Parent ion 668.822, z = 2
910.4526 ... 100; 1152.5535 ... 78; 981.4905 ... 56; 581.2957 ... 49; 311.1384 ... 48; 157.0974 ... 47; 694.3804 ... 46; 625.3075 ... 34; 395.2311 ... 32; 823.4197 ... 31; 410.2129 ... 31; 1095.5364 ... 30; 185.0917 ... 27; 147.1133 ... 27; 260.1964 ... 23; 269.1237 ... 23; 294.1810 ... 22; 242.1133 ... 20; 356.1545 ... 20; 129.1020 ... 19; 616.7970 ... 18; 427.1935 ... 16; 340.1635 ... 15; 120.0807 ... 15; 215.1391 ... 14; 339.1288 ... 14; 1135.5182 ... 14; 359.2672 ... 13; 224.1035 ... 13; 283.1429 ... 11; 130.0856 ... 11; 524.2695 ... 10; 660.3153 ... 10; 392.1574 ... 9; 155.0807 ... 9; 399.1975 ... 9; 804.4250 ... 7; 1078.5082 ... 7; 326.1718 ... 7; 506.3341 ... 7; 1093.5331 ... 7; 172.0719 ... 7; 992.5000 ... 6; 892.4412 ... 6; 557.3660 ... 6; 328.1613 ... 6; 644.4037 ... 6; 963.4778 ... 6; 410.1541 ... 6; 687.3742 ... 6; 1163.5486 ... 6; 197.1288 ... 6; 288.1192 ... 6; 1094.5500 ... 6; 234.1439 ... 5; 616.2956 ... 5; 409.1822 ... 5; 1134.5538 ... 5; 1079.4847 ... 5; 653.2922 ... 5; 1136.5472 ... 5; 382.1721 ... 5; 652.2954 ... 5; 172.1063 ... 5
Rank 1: SPGNASELGETFK
Est. probability: 99%
PTMs: none | Elemental formula: C57H89N15O22 | Bond coverage: 12 of 12 | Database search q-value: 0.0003 | Source protein: Deubiquitinase DESI2 (DESI2, Q9BSY9) | Taxon: Homo sapiens | Observed mass: 1335.629 Da | Peptide ends: one end was not made by the enzyme
Fragment ions: 120.08 -> imm. F, 129.10 -> y1-18, 130.09 -> y1-17, 147.11 -> y1, 155.08 -> int. PG, 157.10 -> a2, 172.07 -> int. GN, 185.09 -> b2, 224.10 -> b3-18, 242.11 -> b3, 269.12 -> int. PGN, 288.12 -> int. ASE, 294.18 -> y2, 328.16 -> a4, 339.13 -> b4-17, 340.16 -> int. PGNA, 356.15 -> b4, 395.23 -> y3, 399.20 -> a5, 409.18 -> b5-18, 427.19 -> b5, 524.27 -> y4, 581.30 -> y5, 616.30 -> y12-18(2+), 616.80 -> y12-17(2+), 625.31 -> y12(2+), 660.32 -> precursor-17(2+), 694.38 -> y6, 823.42 -> y7, 892.44 -> y8-18, 910.45 -> y8, 963.48 -> y9-18, 981.49 -> y9, 1078.51 -> y10-17, 1095.54 -> y10, 1134.55 -> y11-18, 1135.52 -> y11-17, 1152.55 -> y11

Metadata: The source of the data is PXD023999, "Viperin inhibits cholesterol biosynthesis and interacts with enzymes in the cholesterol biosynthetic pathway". Species: Homo sapiens. Sample details: strain: HEK293T; material: cells; genotype: 3x-FLAG-viperin overexpression; treatment: anti-FLAG pull-down; extract: anti-FLAG immunoprecipitation. Protein cleavage by trypsin. The instrument was Orbitrap Fusion, and the fragmentation method was HCD.